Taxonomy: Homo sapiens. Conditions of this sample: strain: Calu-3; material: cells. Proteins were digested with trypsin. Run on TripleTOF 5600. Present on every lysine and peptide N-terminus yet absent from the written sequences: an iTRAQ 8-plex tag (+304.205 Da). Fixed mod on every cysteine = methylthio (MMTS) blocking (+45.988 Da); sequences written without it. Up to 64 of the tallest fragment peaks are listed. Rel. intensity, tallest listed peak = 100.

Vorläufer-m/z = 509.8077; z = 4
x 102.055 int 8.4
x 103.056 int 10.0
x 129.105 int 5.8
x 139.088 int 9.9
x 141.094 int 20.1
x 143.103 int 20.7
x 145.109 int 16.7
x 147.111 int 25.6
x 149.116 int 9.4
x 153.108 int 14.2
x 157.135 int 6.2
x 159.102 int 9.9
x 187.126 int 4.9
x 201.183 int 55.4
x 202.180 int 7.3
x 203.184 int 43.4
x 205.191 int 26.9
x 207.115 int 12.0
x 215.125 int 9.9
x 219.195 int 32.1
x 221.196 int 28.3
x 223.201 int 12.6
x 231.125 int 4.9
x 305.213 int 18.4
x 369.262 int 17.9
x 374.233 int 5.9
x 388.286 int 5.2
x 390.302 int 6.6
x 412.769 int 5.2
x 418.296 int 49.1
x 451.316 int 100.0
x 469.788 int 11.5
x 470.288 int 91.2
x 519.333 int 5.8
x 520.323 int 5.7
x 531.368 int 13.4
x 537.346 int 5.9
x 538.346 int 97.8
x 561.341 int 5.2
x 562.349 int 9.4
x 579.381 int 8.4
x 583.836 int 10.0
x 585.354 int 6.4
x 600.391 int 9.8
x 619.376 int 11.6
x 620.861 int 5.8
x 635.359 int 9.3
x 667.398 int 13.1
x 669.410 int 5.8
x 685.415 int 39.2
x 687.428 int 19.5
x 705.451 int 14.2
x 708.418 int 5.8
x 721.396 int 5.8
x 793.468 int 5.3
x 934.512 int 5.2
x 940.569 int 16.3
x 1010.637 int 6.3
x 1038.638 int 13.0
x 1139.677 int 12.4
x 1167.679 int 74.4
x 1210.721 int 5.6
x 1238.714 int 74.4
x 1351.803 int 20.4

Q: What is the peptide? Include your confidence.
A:
#1 KSDVEAIFSK, probability 0.99

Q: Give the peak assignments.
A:
- imm E, 102.055
- tag ion, 305.213
- b1 2+, 369.262
- b2 2+, 412.769
- y1, 451.316
- b3 2+, 470.288
- y2, 538.346
- y3-H2O, 667.398
- y3, 685.415
- a4, 1010.637
- b4, 1038.638
- a5, 1139.677
- b5, 1167.679
- a6, 1210.721
- b6, 1238.714
- b7, 1351.803